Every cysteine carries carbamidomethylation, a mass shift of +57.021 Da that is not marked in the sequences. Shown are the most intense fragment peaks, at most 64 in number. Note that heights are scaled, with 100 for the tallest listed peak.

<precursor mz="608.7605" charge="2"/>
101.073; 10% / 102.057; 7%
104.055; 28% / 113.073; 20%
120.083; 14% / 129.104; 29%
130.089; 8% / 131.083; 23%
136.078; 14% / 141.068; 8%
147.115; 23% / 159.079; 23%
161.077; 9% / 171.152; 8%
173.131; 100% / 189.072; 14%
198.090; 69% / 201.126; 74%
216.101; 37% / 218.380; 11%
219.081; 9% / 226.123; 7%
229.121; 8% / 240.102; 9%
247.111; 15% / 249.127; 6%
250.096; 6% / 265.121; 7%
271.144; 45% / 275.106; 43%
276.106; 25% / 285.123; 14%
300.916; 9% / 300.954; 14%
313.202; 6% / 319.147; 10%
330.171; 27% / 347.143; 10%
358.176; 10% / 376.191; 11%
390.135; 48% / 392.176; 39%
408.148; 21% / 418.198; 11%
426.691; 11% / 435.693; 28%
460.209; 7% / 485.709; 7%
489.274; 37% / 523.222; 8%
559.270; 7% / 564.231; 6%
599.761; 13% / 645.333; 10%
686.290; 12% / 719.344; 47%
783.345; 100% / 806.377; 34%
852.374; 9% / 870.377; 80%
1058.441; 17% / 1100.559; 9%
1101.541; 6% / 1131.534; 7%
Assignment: ASGMSPYM(ox)NDK [confident, 99%]
Mods: oxidation on M8
Formula: C49H77N13O19S2
Theoretical neutral mass: 1215.4900 Da
Mass error: +13.5 ppm
Intensity explained: 53%
Backbone bonds with an ion: 8 of 10
Protein match: Tyrosine decarboxylase (tdc, A0AAW9K3Z8)
Location: 584-594
Protein's organism: Carnobacterium maltaromaticum
Measured neutral mass: 1215.506 Da
Annotation: 104.055 imm M, 129.104 y1-H2O, 130.089 y1-NH3, 131.083 a2, 136.078 imm Y, 141.068 b2-H2O, 147.115 y1, 159.079 b2, 198.090 b3-H2O, 216.101 b3, 276.106 internal SGM, 319.147 a4, 347.143 b4, 358.176 y3-H2O, 376.191 y3, 392.176 y6^2, 426.691 y7-H2O^2, 435.693 y7^2, 523.222 y4, 564.231 y10-H2O^2, 599.761 parent-H2O^2, 686.290 y5, 719.344 y6-CH4SO, 783.345 y6, 806.377 y7-CH4SO, 852.374 y7-H2O, 870.377 y7, 1058.441 y9

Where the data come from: Sample details: material: bacterial cells; medium: meat simulation medium; time: exponential growth phase. Proteins were proteolysed with trypsin. MS instrument: Q Exactive HF-X | fragmentation: HCD.